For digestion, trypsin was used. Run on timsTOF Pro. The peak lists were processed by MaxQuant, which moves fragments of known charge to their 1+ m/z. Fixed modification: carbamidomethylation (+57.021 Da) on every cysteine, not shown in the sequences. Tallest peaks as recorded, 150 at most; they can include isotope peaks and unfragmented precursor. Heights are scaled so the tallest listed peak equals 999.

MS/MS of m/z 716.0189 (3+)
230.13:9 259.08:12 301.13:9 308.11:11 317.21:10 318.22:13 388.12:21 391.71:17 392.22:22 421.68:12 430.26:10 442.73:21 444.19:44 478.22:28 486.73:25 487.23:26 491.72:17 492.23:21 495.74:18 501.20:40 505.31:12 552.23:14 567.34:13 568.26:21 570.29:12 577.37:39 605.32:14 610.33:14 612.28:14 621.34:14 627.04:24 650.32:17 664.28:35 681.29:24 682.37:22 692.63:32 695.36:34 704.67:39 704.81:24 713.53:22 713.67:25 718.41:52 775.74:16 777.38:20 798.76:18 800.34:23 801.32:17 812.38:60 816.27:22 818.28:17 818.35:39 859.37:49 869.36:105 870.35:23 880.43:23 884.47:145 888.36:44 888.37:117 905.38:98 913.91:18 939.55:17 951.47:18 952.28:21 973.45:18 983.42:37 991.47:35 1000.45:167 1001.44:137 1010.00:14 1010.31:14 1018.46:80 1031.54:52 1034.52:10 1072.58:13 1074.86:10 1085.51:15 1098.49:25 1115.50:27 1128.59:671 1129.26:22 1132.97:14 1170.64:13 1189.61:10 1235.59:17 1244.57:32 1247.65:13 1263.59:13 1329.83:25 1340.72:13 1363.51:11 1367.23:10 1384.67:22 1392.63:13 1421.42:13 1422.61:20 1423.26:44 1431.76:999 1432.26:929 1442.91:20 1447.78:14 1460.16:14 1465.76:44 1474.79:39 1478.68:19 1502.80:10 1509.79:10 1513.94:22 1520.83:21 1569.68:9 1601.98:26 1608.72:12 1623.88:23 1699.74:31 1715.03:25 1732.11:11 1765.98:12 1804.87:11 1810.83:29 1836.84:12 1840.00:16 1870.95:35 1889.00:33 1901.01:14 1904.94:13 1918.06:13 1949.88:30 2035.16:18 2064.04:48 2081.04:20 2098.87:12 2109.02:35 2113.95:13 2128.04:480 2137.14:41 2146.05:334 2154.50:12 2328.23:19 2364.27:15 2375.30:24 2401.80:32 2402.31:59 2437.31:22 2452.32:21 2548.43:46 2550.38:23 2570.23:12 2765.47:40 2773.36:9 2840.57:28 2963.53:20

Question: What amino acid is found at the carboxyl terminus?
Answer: Lysine, written K.

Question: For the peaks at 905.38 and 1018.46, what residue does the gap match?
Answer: Gap of 113.08 observed, consistent with residue mass 113.08 for leucine or isoleucine (L/I).

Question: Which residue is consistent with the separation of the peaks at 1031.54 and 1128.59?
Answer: The spacing of 97.05 matches proline (P), whose residue mass is 97.05.

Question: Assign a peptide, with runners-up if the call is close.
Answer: QM[Oxidation]ELYHSLPFFCFLLGK 0.99

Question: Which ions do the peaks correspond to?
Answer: 317.21 = y3 | 577.37 = y5 | 884.47 = y7 | 442.73 = y7++ | 1031.54 = y8 | 1128.59 = y9 | 621.34 = y10++ | 1465.76 = y12 | 1870.95 = y15 | 681.29 = b5 | 818.35 = b6 | 905.38 = b7 | 1018.46 = b8 | 1569.68 = b12 | 259.08 = b2-NH3 | 388.12 = b3-NH3 | 501.20 = b4-NH3 | 800.34 = b6-H2O | 801.32 = b6-NH3 | 888.36 = b7-NH3 | 444.19 = b7-H2O++ | 1000.45 = b8-H2O | 1001.44 = b8-NH3 | 1098.49 = b9-NH3 | 1244.57 = b10-H2O | 1392.63 = b11-NH3 | 991.47 = b16-H2O++ | 2146.05 = parent | 552.23 = int PFFC | 568.26 = int FCFL | 812.38 = int PFFCFL

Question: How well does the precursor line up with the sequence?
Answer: The m/z calculates to 716.0215, so the error is -3.7 ppm.

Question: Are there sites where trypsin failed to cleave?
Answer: It has none.

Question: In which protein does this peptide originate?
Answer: Dolichyl pyrophosphate Man9GlcNAc2 alpha-1,3-glucosyltransferase (Alg6, Q3TAE8), residues 201 to 217.

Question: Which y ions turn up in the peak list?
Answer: y3, y5, y7, y8, y9, y10, y12 and y15.